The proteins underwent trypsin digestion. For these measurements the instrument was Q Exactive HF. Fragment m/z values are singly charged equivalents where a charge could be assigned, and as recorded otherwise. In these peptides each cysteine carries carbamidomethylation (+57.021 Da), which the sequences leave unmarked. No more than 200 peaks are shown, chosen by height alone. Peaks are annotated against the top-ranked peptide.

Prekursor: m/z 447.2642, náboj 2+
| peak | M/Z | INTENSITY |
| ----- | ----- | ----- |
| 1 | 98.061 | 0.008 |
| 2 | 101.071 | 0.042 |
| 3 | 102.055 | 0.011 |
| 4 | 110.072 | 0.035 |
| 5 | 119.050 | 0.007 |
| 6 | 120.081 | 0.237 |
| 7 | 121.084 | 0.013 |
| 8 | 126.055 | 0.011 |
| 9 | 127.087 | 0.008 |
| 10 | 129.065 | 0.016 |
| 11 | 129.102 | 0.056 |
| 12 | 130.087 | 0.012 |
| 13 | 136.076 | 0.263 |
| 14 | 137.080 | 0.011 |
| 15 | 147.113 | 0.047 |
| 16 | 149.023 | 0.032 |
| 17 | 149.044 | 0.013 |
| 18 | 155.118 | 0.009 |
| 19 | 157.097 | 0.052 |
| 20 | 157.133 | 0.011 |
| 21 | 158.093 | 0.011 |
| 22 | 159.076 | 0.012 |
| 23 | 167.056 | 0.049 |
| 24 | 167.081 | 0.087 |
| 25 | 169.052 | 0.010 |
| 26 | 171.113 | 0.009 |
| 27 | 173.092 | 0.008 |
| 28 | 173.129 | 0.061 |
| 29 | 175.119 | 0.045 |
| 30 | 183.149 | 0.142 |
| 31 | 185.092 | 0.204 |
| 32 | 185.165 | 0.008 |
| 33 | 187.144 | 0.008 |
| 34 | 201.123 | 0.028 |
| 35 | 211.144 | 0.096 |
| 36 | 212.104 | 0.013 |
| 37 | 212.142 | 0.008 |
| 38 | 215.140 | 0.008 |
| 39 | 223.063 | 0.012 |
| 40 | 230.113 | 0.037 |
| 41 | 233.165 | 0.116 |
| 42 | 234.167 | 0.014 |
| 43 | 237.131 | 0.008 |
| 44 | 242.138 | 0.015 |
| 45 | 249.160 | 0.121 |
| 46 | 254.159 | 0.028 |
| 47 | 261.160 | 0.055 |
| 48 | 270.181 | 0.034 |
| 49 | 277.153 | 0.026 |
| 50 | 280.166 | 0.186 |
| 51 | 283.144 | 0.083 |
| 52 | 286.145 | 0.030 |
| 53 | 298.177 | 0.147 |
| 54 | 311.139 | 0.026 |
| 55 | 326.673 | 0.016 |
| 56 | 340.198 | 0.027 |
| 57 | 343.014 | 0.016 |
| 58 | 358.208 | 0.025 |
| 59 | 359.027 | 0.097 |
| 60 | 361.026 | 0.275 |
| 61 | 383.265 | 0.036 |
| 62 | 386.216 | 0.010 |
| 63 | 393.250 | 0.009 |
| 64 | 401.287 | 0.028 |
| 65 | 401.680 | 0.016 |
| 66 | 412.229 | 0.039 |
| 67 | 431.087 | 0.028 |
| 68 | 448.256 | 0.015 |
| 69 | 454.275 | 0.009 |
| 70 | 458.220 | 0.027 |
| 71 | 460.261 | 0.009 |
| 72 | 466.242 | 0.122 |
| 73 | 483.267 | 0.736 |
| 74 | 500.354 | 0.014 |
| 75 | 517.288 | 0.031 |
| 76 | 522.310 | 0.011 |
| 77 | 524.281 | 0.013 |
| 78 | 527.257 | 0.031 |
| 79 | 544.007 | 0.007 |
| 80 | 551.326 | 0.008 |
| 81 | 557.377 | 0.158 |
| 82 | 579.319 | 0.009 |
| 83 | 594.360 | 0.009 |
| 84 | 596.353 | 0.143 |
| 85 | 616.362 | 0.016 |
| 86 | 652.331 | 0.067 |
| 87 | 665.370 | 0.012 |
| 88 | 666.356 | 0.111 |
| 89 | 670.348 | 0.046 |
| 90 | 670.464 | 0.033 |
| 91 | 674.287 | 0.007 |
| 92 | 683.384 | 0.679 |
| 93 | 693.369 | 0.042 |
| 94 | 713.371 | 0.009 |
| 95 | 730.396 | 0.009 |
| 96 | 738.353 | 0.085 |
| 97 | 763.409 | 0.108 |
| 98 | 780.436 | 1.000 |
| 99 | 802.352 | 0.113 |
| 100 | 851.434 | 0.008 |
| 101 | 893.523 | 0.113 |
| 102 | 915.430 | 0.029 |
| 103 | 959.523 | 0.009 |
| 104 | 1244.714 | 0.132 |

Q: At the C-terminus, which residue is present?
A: Asparagine, symbol N.

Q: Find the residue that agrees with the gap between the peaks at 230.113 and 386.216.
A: The peaks are 156.103 apart, matching arginine (R) with residue mass 156.101.

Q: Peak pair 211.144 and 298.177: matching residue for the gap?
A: Gap of 87.033 observed, consistent with residue mass 87.032 for serine (S).

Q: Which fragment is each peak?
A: 230.113 [y2], 386.216 [y3], 483.267 [y4], 242.138 [y4(2+)], 596.353 [y5], 683.384 [y6], 780.436 [y7], 211.144 [b2], 298.177 [b3], 212.104 [y2-H2O], 466.242 [y4-NH3], 665.370 [y6-H2O], 666.356 [y6-NH3], 763.409 [y7-NH3], 280.166 [b3-H2O], 393.250 [b4-H2O], 183.149 [a2], 270.181 [a3], 893.523 [parent], 157.097 [internal-PS-CO], 167.081 [internal-PS-H2O], 173.129 [internal-SI-CO], 185.092 [internal-PS], 201.123 [internal-SI], 254.159 [internal-PR], 454.275 [internal-SIPR], 551.326 [internal-PSIPR]

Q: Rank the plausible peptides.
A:
  LPSIPRPN: 0.99